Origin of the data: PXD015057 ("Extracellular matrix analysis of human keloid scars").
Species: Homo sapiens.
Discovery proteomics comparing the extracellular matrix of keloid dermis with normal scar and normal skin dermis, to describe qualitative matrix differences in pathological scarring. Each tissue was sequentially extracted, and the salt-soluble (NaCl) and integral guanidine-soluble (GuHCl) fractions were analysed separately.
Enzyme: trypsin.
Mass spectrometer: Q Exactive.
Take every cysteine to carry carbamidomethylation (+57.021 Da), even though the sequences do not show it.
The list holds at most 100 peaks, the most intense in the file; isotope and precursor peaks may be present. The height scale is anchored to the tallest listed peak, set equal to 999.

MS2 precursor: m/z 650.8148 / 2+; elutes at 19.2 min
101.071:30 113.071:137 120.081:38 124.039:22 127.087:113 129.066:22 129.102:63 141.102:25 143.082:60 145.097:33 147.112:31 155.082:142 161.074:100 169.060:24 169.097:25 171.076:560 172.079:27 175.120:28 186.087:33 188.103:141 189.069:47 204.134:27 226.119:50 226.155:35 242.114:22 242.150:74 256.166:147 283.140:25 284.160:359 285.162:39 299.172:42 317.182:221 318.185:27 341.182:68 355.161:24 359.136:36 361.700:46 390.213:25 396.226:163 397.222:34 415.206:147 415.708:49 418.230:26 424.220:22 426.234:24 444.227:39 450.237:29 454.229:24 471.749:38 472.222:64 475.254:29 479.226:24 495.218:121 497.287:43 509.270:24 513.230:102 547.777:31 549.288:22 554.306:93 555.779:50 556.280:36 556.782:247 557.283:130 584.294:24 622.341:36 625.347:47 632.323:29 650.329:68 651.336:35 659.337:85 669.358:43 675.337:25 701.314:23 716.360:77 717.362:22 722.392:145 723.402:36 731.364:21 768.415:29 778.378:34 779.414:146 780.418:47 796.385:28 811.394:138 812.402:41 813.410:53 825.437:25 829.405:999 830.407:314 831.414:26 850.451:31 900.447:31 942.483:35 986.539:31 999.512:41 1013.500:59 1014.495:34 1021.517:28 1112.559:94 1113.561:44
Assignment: GMP[Oxidation]GLP[Oxidation]GP[Oxidation]AGTP[Oxidation]GK
P(correct): 75%
Not ruled out: anything else (25%)
Identified fragments: 147.112 = y1 | 204.134 = y2 | 317.182 = y3 | 418.230 = y4 | 475.254 = y5 | 659.337 = y7 | 716.360 = y8 | 829.405 = y9 | 415.206 = y9^2+ | 942.483 = y10 | 471.749 = y10^2+ | 999.512 = y11 | 1112.559 = y12 | 556.782 = y12^2+ | 189.069 = b2 | 359.136 = b4 | 472.222 = b5 | 129.102 = y1-H2O | 299.172 = y3-H2O | 811.394 = y9-H2O | 547.777 = y12-H2O^2+ | 161.074 = a2 | 444.227 = a5 | 242.114 = GP[Oxidation]A internal | 284.160 = P[Oxidation]GL internal | 341.182 = GLP[Oxidation]G internal | 355.161 = P[Oxidation]GP[Oxidation]A internal | 454.229 = P[Oxidation]GLP[Oxidation]G internal | 513.230 = P[Oxidation]GP[Oxidation]AGT internal | 285.162 = P[Oxidation]GL internal M+1 | 318.185 = y3 M+1 | 415.708 = y9^2+ M+1 | 557.283 = y12^2+ M+1 | 717.362 = y8 M+1 | 812.402 = y9-H2O M+1 | 830.407 = y9 M+1 | 831.414 = y9 M+2 | 1113.561 = y12 M+1